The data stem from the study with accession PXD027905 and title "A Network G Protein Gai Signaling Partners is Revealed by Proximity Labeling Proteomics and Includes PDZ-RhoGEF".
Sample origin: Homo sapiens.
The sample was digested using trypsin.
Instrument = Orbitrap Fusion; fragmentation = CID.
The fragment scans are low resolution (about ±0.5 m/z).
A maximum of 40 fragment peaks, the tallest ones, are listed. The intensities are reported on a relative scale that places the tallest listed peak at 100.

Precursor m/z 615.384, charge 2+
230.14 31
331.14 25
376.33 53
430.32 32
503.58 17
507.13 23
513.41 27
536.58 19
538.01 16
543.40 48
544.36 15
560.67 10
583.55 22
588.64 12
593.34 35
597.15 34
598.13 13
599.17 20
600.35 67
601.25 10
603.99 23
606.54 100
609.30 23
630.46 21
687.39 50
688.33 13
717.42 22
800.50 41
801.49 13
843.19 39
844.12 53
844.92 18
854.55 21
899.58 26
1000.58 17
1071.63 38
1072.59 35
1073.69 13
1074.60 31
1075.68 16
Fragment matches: [(331.14, "b1"), (376.33, "y1"), (430.32, "b2"), (513.41, "y2"), (543.40, "b3"), (544.36, "b3 13C"), (600.35, "y3"), (601.25, "y3 13C"), (606.54, "p-H2O²⁺"), (630.46, "b4"), (687.39, "y4"), (688.33, "y4 13C"), (717.42, "b5"), (800.50, "y5"), (801.49, "y5 13C"), (854.55, "b6"), (899.58, "y6")]
Best hit: (+229.16)-TVLSSHK(+229.16)
Conf.: 99%
Mods: a TMT 6/10/11-plex tag on the N-terminus and a TMT 6/10/11-plex tag on K7; Calculated mass: 1228.7545 Da; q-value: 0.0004; From protein: Stalled ribosome sensor GCN1 (GCN1, Q92616); Taxon: Homo sapiens; Measured neutral mass: 1228.753 Da; Order not fixed by the main ion series: none